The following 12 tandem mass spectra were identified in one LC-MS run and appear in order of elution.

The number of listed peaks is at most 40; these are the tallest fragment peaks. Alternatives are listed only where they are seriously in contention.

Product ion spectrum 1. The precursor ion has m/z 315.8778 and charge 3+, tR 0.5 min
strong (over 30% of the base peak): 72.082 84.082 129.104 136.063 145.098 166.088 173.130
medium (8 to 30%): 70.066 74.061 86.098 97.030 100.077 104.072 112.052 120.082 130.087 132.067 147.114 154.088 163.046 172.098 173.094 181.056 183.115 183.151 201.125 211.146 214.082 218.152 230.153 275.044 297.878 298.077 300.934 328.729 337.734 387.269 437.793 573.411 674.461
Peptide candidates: {"ATVTKKVAK": "high, 99%"}
Elemental formula: C42H80N12O12; Error: +10.2 ppm; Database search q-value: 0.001; Protein match: Histone H1.2 (H1-2, P16403); Precursor neutral mass: 944.612 Da
Assignments:
ion	m/z
imm V	72.082
y1²⁺	74.061
imm K-NH3	84.082
y1-H2O	129.104
y1-NH3	130.087
a2	145.098
y1	147.114
b2	173.094
y2-NH3	201.125
y2	218.152
y6-H2O²⁺	328.729
y6²⁺	337.734
y7²⁺	387.269
y8²⁺	437.793
y5	573.411
y6	674.461

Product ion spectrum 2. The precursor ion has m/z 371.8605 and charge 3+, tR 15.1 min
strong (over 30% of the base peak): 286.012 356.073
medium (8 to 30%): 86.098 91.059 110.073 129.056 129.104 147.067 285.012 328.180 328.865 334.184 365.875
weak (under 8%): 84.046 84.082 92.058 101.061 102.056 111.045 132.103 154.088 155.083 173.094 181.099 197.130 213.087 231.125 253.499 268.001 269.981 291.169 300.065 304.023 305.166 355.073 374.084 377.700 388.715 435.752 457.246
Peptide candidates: {"AEHHDRVHL": "fairly high, 90%"}
Elemental formula: C47H72N18O14; Error: +10.9 ppm; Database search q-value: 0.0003; Protein match: Intraflagellar transport protein 140 homolog (IFT140, Q96RY7); Precursor neutral mass: 1112.560 Da
Assignments:
ion	m/z
imm E-H2O	84.046
imm L/I	86.098
imm E	102.056
imm H	110.073
y1	132.103
a2	173.094
y7³⁺	305.166
y6²⁺	388.715
y7²⁺	457.246

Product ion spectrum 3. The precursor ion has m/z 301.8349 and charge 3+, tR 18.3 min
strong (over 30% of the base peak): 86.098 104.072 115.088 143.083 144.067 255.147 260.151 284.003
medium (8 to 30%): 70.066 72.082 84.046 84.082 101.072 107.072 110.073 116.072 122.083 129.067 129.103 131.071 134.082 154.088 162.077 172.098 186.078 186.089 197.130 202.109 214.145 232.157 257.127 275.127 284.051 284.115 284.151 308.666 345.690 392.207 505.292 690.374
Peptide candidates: {"AAAGQIHHV": "high, 99%"}
Elemental formula: C39H62N14O11; Error: +11.7 ppm; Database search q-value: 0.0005; Protein match: Serine palmitoyltransferase 2 (SPTLC2, O15270); Precursor neutral mass: 902.483 Da
Assignments:
ion	m/z
imm V	72.082
imm Q-NH3	84.046
imm L/I	86.098
imm Q	101.072
imm H	110.073
a2	115.088
b2	143.083
y2	255.147
internal AGQ	257.127
y5-NH3²⁺	308.666
y6²⁺	345.690
y3	392.207
y4	505.292
y6	690.374

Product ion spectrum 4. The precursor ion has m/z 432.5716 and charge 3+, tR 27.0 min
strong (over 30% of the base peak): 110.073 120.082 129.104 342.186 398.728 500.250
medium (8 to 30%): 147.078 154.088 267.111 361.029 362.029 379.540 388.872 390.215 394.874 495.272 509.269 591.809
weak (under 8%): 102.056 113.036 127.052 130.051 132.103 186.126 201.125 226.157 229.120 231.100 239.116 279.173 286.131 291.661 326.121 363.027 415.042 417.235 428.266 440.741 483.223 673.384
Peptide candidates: {"HEVEKTRHFL": "high, 99%"}
Elemental formula: C58H90N18O16; Error: +11.4 ppm; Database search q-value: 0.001; Protein match: Kinesin-like protein KIF1B (KIF1B, O60333); Precursor neutral mass: 1294.693 Da
Assignments:
ion	m/z
imm E	102.056
imm H	110.073
imm F	120.082
y1	132.103
a2	239.116
b2	267.111
y2	279.173
b7²⁺	440.741
b8²⁺	509.269
y5	673.384

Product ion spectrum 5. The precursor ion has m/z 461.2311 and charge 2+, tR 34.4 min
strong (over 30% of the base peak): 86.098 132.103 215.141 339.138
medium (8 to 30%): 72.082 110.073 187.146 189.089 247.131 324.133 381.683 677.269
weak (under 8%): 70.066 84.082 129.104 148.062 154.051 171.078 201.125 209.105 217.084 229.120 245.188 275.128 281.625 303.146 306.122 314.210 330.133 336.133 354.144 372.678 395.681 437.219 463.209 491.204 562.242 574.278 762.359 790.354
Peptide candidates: {"SEHHADLL": "high, 99%"}
Elemental formula: C39H60N12O14; Error: +13.5 ppm; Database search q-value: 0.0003; Protein match: Centromere protein F (CENPF, P49454); Precursor neutral mass: 920.448 Da
Assignments:
ion	m/z
imm L/I	86.098
imm H	110.073
y1	132.103
a2	189.089
internal DL-CO	201.125
internal HA	209.105
b2	217.084
internal DL	229.120
y2	245.188
internal HH-CO	247.131
internal HH	275.128
b5²⁺	281.625
internal HAD	324.133
b6-H2O²⁺	330.133
b3-H2O	336.133
b6²⁺	339.138
b3	354.144
b7²⁺	395.681
internal HADL	437.219
a4	463.209
b4	491.204
b5	562.242
b6	677.269
a7	762.359
b7	790.354

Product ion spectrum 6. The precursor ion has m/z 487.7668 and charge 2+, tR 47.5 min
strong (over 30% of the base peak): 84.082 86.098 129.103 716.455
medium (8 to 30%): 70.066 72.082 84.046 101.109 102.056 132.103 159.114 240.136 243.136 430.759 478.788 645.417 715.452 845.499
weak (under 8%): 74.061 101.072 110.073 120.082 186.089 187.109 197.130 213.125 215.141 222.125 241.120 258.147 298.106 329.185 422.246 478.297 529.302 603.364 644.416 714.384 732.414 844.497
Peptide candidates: {"KEASIGQEL": "high, 98%"}
Elemental formula: C41H71N11O16; Error: +11.3 ppm; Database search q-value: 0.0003; Protein match: Zinc finger protein 562 (ZNF562, Q6V9R5); Precursor neutral mass: 973.519 Da
Assignments:
ion	m/z
imm E-H2O	84.046
imm K-NH3	84.082
imm L/I	86.098
imm Q	101.072
a1	101.109
imm E	102.056
y1	132.103
b2-H2O	240.136
b2-NH3	241.120
y2-H2O	243.136
b2	258.147
b3	329.185
b5	529.302
b7	714.384

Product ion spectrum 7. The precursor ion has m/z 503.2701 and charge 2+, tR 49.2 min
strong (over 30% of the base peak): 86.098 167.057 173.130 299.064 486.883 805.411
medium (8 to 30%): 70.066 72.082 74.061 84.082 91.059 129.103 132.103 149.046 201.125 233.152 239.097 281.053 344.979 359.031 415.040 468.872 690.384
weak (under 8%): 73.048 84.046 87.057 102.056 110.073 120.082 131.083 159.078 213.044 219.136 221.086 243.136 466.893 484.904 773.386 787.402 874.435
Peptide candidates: {"SLDARTETL": "high, 99%"}
Elemental formula: C41H72N12O17; Error: +11.7 ppm; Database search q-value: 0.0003; Protein match: NELL2-interacting cell ontogeny regulator 1 (NICOL1, Q5BLP8); Precursor neutral mass: 1004.526 Da
Assignments:
ion	m/z
imm T	74.061
imm E-H2O	84.046
imm L/I	86.098
imm E	102.056
y1	132.103
a2	173.130
b2	201.125
y2	233.152
y6	690.384
b7	773.386
y7-H2O	787.402
y7	805.411
b8	874.435

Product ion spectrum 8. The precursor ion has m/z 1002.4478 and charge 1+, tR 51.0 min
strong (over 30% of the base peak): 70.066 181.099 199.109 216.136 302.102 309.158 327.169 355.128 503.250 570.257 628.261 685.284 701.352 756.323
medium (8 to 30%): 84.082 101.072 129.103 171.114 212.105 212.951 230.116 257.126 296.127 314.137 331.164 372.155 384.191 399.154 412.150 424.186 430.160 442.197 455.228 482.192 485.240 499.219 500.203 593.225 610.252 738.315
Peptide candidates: {"GEDPTQGADL": "high, 99%"}
Elemental formula: C40H63N11O19; Error: +10.3 ppm; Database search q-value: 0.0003; Protein match: A-kinase anchor protein 12 (AKAP12, Q02952); Precursor neutral mass: 1001.441 Da
Assignments:
ion	m/z
imm P	70.066
imm Q	101.072
internal QGA	257.126
internal DPT-H2O	296.127
b3	302.102
internal PTQ-H2O	309.158
internal DPT	314.137
internal PTQ	327.169
internal QGAD	372.155
internal PTQG	384.191
b4	399.154
internal DPTQ	442.197
internal PTQGA	455.228
b5-H2O	482.192
y5-H2O	485.240
b5	500.203
y5	503.250
internal PTQGAD	570.257
b6-H2O	610.252
b6	628.261
b7	685.284
y7	701.352
b8-H2O	738.315
b8	756.323

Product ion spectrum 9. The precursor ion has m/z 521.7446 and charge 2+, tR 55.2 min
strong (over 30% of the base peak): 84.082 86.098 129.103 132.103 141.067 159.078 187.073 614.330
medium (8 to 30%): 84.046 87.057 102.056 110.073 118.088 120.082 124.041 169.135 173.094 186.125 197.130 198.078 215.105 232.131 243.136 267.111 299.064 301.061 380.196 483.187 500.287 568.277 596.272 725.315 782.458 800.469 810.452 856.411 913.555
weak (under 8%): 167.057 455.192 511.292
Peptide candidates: {"GESEEHIEL": "fairly high, 90%"}
Elemental formula: C43H67N11O19; Error: +12.6 ppm; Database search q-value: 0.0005; Protein match: Embigin (EMB, Q6PCB8); Precursor neutral mass: 1041.475 Da
Assignments:
ion	m/z
imm E-H2O	84.046
imm L/I	86.098
imm E	102.056
imm H	110.073
y1	132.103
a2	159.078
b2	187.073
y2-H2O	243.136
internal EHI	380.196
internal SEEH	483.187
y4	511.292
y7	856.411

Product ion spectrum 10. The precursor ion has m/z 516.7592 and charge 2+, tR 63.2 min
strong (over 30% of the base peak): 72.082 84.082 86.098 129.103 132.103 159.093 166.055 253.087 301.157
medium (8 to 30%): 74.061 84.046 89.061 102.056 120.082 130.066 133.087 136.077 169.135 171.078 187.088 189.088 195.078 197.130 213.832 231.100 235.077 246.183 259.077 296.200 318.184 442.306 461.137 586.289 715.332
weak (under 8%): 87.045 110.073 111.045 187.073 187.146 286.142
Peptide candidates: {"KEAEGAEWL": "fairly high, 90%"}
Elemental formula: C46H69N11O16; Error: +11.1 ppm; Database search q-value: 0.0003; Protein match: Elongator complex protein 2 (ELP2, Q6IA86); Precursor neutral mass: 1031.504 Da
Assignments:
ion	m/z
imm E-H2O	84.046
imm K-NH3	84.082
imm L/I	86.098
imm E	102.056
y1	132.103
imm W	159.093
y2	318.184
b6	586.289
b7	715.332

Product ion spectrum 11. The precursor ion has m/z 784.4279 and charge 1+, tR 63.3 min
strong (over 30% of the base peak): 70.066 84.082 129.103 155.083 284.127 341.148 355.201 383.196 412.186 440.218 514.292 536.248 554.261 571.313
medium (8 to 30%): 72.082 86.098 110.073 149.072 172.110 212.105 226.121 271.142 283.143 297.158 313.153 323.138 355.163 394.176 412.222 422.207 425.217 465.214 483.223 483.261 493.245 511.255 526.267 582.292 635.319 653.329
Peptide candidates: {"AAAGPGEVL": "high, 98%"}
Elemental formula: C34H57N9O12; Error: +10.1 ppm; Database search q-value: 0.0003; Protein match: Zinc finger protein 574 (ZNF574, Q6ZN55); Precursor neutral mass: 783.421 Da
Assignments:
ion	m/z
imm P	70.066
imm V	72.082
imm L/I	86.098
internal GPG	212.105
internal AGP	226.121
b4	271.142
internal AGPG	283.143
internal PGE	284.127
internal AAGP	297.158
internal GPGE	341.148
internal PGEV	383.196
b6	425.217
y5	514.292
a7	526.267
b7-H2O	536.248
b7	554.261
y6	571.313
b8-H2O	635.319
b8	653.329

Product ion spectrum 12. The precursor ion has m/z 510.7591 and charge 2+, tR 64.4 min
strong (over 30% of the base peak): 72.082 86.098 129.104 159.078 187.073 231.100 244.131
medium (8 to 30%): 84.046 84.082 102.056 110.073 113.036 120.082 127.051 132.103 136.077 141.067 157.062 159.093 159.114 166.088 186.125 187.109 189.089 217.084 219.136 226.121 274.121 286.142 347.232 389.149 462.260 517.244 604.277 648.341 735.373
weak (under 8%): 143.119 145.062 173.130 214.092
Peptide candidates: {"GEVSWDKSL": "high, 99%"}
Elemental formula: C45H69N11O16; Error: +11.0 ppm; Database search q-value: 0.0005; Protein match: Pescadillo homolog (PES1, O00541); Precursor neutral mass: 1019.504 Da
Assignments:
ion	m/z
imm V	72.082
imm E-H2O	84.046
imm K-NH3	84.082
imm L/I	86.098
imm E	102.056
y1	132.103
a2	159.078
imm W	159.093
internal VS-CO	159.114
b2	187.073
internal VS	187.109
y2	219.136
internal DK	244.131
internal SW	274.121
b3	286.142
y3	347.232
internal SWD	389.149
y4	462.260
internal SWDK	517.244
y5	648.341
y6	735.373

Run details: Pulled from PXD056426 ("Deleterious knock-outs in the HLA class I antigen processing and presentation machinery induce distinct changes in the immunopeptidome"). Organism(s): Homo sapiens. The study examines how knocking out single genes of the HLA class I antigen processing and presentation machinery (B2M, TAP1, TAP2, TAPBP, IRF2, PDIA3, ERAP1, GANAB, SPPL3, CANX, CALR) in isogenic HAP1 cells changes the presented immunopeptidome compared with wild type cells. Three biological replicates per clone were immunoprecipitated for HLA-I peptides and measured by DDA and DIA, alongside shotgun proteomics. The peptides were not produced by a protease digestion step. Note that the data were acquired on Q Exactive HF with HCD fragmentation.